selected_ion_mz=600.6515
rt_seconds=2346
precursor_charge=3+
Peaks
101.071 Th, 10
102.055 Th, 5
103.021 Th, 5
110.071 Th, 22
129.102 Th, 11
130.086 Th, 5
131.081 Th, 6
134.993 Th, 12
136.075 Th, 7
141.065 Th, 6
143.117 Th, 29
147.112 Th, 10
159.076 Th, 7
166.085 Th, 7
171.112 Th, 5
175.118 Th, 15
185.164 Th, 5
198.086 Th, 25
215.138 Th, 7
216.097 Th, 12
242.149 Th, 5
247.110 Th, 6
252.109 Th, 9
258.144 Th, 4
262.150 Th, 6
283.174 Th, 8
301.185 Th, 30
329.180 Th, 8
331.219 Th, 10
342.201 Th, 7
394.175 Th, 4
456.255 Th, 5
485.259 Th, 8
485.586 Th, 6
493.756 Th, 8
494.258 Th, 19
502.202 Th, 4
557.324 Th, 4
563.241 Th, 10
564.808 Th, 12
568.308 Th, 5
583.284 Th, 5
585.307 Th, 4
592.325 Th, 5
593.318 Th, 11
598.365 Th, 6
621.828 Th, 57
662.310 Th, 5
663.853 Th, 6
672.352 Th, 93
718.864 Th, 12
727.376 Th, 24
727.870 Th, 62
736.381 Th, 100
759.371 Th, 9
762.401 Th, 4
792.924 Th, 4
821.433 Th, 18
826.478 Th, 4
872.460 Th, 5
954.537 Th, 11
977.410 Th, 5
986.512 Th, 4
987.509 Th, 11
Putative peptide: ASGIQTGGPAALSQTERR
Conf.: 99%
Alternatives: none
Mods: none
Elemental formula: C73H126N26O27
Calculated monoisotopic mass: 1798.9286 Da
Precursor error: +2.3 ppm
Bonds covered: 9 of 17
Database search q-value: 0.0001
Protein: UPF0178 protein VC_0881 (VC_0881, Q9KTM1)
Location: 117-134
Organism: Vibrio cholerae
Measured neutral mass: 1798.933 Da
Order not shown by the fragments: A1-S2, P9-E16
Peak annotations:
| m/z | ion |
|---|---|
| 101.07 | immonium Q |
| 102.06 | immonium E |
| 131.08 | a2 |
| 141.07 | b2-H2O |
| 143.12 | int. GI-CO |
| 159.08 | b2 |
| 171.11 | int. GI |
| 175.12 | y1 |
| 198.09 | b3-H2O |
| 216.10 | b3 |
| 242.15 | int. IQ |
| 258.14 | int. SGI |
| 301.19 | a4 |
| 329.18 | b4 |
| 331.22 | y2 |
| 564.81 | y10^2 |
| 568.31 | int. PAALSQ |
| 593.32 | y11^2 |
| 621.83 | y12^2 |
| 672.35 | y13^2 |
| 727.38 | y14-H2O^2 |
| 727.87 | y14-NH3^2 |
| 736.38 | y14^2 |
| 759.37 | y6-NH3 |
| 792.92 | y15^2 |
| 821.43 | y16^2 |
| 872.46 | y7-NH3 |

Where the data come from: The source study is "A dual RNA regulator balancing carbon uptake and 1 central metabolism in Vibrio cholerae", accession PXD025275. The material is from Vibrio cholerae O1 biovar El Tor str. N16961. Conditions of this sample: material: cell lysate immunoprecipitate; genotype: wild type with SPA-tagged vcdP over-expression plasmid; treatment: anti-FLAG pull-down; medium: LB; time: mid-log phase. The digestion used trypsin. The fragmentation method was HCD, and the measurements were made on Q Exactive Plus.